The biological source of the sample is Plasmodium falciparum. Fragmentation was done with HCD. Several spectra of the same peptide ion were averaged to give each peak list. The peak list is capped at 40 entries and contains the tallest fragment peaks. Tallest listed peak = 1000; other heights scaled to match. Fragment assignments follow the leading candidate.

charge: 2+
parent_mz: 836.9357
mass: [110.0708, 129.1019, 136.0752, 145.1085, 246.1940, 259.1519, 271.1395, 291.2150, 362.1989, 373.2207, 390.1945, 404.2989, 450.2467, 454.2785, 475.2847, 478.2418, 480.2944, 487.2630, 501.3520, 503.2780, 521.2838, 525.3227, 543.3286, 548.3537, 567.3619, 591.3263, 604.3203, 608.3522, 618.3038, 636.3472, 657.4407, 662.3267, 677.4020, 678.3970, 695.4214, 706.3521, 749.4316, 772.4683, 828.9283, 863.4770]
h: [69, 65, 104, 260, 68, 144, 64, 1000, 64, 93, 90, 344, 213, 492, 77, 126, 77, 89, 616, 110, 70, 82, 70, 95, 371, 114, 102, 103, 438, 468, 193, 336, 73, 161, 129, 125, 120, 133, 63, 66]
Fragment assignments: 291.2150 y1 +K(itraq4), 454.2785 y2 +Y, 567.3619 y3 +L, 695.4214 y4 +Q, 259.1519 b1 +(itraq4)-N, 390.1945 b2 +M, 503.2780 b3 +L, 618.3038 b4 +D, 677.4020 y4-18, 678.3970 y4-17, 362.1989 a2, 475.2847 a3, 136.0752 imm(Y), 145.1085 tag ion
Ranking:
- (itraq4)-NMLDC(cam)SIQLYK(itraq4) [almost certain]
Molecular formula: C67[13C]6H121N17[15N]2O21S2 | Calculated mass: 1671.8568 Da | Matched intensity: 47% | Bonds covered: 8 of 10